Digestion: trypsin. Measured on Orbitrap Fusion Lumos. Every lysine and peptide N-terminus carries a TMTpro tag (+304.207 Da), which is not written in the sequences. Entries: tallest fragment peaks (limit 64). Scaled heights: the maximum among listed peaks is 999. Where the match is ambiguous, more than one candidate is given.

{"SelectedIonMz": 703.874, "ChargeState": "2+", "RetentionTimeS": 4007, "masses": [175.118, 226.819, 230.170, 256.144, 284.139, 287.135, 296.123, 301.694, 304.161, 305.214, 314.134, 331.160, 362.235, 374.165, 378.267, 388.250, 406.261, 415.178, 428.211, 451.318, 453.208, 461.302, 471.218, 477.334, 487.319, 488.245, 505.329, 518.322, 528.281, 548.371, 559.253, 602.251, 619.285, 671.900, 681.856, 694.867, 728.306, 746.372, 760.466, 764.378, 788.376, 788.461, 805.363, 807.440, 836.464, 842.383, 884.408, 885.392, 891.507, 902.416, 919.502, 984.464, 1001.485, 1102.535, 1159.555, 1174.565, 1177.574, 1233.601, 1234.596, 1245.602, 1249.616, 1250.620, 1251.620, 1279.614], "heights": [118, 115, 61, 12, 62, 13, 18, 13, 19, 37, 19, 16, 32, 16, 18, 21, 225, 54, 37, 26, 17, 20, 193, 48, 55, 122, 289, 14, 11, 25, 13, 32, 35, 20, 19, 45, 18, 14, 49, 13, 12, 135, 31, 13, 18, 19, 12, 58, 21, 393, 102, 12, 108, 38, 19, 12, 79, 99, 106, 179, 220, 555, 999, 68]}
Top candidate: TVPWMPSER
Certainty: 0.99
Formula: C57[13C]7H100N14[15N]2O17S; Calculated monoisotopic mass: 1405.7349 Da; Observed mass: 1405.733 Da; Residues the ladder does not order: P6-S7
Fragment annotation:
  175.118 y1
  287.135 y2-NH3
  296.123 int. PSE-H2O
  304.161 y2
  305.214 intact tag
  314.134 int. PSE
  374.165 y3-NH3
  378.267 a1
  406.261 b1
  415.178 int. PWM
  471.218 y4-NH3
  477.334 a2
  487.319 b2-H2O
  488.245 y4
  505.329 b2
  619.285 y5
  694.867 p-H2O²⁺
  728.306 int. PWMPSE
  760.466 a4
  788.461 b4
  805.363 y6
  884.408 y7-H2O
  885.392 y7-NH3
  891.507 a5
  902.416 y7
  919.502 b5
  984.464 y8-NH3
  1001.485 y8